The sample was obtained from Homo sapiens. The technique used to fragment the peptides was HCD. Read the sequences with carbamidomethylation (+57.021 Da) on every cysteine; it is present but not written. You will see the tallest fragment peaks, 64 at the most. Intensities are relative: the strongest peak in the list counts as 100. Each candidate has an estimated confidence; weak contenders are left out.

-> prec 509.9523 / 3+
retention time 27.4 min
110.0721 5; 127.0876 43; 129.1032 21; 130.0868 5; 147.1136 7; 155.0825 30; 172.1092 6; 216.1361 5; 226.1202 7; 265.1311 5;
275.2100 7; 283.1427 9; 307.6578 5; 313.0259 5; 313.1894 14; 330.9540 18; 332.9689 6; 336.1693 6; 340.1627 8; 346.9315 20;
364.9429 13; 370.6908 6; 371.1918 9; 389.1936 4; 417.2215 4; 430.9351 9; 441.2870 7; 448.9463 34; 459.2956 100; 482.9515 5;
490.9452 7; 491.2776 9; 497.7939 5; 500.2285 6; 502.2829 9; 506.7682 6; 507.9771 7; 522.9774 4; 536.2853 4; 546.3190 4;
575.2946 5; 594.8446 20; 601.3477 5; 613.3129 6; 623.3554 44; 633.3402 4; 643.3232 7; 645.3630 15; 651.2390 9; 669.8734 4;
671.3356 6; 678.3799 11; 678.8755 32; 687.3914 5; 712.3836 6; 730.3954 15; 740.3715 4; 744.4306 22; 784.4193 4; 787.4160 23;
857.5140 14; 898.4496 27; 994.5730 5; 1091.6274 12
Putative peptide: GPQGPPHLVADPSKK [0.99]
Modifications: none
Calculated monoisotopic mass: 1526.8205 Da
Precursor mass error: +9.5 ppm
Backbone bonds with an ion: 12 of 14
Precursor neutral mass: 1526.835 Da
Order taken from the database: A10-D11, P12-S13
Ions assigned:
147.1136 → y1
275.2100 → y2
459.2956 → y4
645.3630 → y6
744.4306 → y7
857.5140 → y8
994.5730 → y9
497.7939 → y9++
1091.6274 → y10
546.3190 → y10++
594.8446 → y11++
623.3554 → y12++
687.3914 → y13++
490.9452 → y14+++
155.0825 → b2
283.1427 → b3
340.1627 → b4
671.3356 → b7
336.1693 → b7++
784.4193 → b8
129.1032 → y1-H2O
130.0868 → y1-NH3
441.2870 → y4-H2O
678.3799 → y13-H2O++
678.8755 → y13-NH3++
265.1311 → b3-H2O
575.2946 → b12-NH3++
127.0876 → a2
216.1361 → internal SK
226.1202 → internal PQ
313.1894 → internal PSK
389.1936 → internal GPPH
633.3402 → internal PHLVAD
110.0721 → immonium H
491.2776 → y14+++ isotope